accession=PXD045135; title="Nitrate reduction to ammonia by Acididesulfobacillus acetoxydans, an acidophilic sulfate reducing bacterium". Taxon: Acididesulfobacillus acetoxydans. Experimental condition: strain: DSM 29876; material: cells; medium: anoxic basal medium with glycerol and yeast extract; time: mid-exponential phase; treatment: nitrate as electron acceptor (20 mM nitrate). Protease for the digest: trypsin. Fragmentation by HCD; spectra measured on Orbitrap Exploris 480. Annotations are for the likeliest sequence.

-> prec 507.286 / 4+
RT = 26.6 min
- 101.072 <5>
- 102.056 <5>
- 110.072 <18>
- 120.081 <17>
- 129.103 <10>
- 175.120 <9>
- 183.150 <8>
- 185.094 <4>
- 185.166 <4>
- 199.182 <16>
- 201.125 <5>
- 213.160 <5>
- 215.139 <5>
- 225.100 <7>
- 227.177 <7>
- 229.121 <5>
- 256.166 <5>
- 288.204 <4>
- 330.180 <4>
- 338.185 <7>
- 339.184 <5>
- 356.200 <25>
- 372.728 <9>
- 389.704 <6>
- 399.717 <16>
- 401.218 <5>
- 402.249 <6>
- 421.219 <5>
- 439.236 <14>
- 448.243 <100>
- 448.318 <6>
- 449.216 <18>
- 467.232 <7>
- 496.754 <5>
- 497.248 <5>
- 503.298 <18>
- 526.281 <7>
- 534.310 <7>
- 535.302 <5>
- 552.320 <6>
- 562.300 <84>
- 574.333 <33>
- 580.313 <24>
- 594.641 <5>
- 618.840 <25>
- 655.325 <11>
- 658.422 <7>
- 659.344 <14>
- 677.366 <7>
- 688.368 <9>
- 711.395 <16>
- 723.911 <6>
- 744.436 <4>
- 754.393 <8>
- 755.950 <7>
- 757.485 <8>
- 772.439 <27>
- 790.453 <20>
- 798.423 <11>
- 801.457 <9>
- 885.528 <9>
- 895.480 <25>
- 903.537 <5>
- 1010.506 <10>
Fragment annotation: y1 +R = 175.120, y4 +GVA = 402.249, y5 +T = 503.298, y6 +A = 574.333, y7 +H = 711.395, y7^2+ = 356.200, y8 +S = 798.423, y8^2+ = 399.717, y9 +P = 895.480, y9^2+ = 448.243, y10 +D = 1010.506, y11^2+ +I = 562.300, y12^2+ +L = 618.840, y14^2+ +PI = 723.911, b4 = 467.232, b5 +L = 580.313, b6 +P = 677.366, b6^2+ = 339.184, b7 +I = 790.453, b8 +L = 903.537, y9-H2O^2+ = 439.236, y10-H2O^2+ = 496.754, y10-NH3^2+ = 497.248, b4-H2O = 449.216, b6-H2O^2+ = 330.180, b7-H2O = 772.439, b8-H2O = 885.528, a1 = 102.056, a2 = 215.139, a5 = 552.320, int PS = 185.094, int IL-CO = 199.182, int LS = 201.125, int SH = 225.100, int IL = 227.177, int ID = 229.121, int LSH = 338.185, imm. H = 110.072
Suggested sequence: ELSHLPILIDPSHATGVAR 0.99
Modifications: none
Monoisotopic mass: 2025.1007 Da
Explained intensity: 77%
Bonds covered: 13 of 18
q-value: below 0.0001
From protein: 3-deoxy-8-phosphooctulonate synthase/3-deoxy-7-phosphoheptulonate synthase (DEACI_3137, A0A8S0X1Z1)
Location: 260-278
Precursor neutral mass: 2025.115 Da